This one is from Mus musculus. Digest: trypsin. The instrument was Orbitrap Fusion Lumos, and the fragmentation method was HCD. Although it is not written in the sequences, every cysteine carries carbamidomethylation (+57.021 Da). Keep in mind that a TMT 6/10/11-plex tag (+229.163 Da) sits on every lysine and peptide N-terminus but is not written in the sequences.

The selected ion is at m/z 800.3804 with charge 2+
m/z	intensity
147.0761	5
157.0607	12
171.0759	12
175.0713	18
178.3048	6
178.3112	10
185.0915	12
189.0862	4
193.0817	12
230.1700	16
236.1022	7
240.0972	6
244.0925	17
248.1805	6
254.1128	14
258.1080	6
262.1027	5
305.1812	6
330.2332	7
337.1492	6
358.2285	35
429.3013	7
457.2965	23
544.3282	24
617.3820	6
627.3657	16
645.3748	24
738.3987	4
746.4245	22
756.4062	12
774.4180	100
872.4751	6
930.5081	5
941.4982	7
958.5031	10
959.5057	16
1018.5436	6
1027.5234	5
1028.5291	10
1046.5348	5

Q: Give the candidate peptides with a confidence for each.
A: QVSTEPSSTSSSSS - very high

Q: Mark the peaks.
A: 193.0817 y2, 358.2285 b1, 457.2965 b2, 544.3282 b3, 645.3748 b4, 774.4180 b5, 958.5031 b7, 175.0713 y2-H2O, 262.1027 y3-H2O, 627.3657 b4-H2O, 756.4062 b5-H2O, 1027.5234 b8-H2O, 330.2332 a1, 429.3013 a2, 617.3820 a4, 746.4245 a5, 930.5081 a7, 171.0759 ST-H2O internal, 185.0915 PS internal, 189.0862 ST internal, 230.1700 cleaved tag

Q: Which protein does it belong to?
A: Na(+)/H(+) exchange regulatory cofactor NHE-RF1 (Nherf1, P70441), residues 301 to 314.

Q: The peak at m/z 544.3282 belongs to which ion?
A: The signal at m/z 544.3282 corresponds to b3, namely the first 3 residues (QVS), charge 1+.